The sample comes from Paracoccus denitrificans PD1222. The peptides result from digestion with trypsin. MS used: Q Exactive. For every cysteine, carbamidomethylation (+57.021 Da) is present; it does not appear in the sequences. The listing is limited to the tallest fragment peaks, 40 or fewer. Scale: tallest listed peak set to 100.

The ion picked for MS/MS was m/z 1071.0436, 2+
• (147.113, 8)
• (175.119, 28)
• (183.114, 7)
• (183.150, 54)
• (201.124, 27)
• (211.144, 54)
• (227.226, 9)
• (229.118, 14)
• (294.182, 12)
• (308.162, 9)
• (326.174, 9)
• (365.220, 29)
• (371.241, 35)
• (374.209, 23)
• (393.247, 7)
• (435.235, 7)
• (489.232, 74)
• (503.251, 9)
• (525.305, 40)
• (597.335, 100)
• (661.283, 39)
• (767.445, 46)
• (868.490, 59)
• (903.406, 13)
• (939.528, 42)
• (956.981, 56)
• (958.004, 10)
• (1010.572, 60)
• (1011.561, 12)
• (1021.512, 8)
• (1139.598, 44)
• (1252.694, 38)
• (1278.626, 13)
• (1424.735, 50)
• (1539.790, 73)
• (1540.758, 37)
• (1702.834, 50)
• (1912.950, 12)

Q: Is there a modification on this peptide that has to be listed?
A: Nope.

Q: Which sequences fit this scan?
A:
1. EVPLYDGDLEAATGLPEPVR (secure, 99%)

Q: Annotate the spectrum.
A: y1 at 175.119; y3 at 371.241; y5 at 597.335; y7 at 767.445; y8 at 868.490; y9 at 939.528; y10 at 1010.572; y11 at 1139.598; y12 at 1252.694; y14 at 1424.735; y15 at 1539.790; y16 at 1702.834; y18 at 1912.950; y18²⁺ at 956.981; b2 at 229.118; b3 at 326.174; b3-H2O at 308.162; a2 at 201.124; int(PL-CO) at 183.150; int(PL) at 211.144; int(PLY) at 374.209; int(PLYD) at 489.232; int(PLYDGD) at 661.283

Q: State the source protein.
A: NADPH-dependent FMN reductase (Pden_4789, A1BBF6), residues 42 to 61.

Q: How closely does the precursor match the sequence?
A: The m/z calculates to 1071.0417, so the error is +1.8 ppm.

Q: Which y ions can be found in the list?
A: y1, y3, y5, y7, y8, y9, y10, y11, y12, y14, y15, y16 and y18.

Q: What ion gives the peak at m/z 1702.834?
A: m/z 1702.834: y16, the last 16 residues (YDGDLEAATGLPEPVR), charge 1+.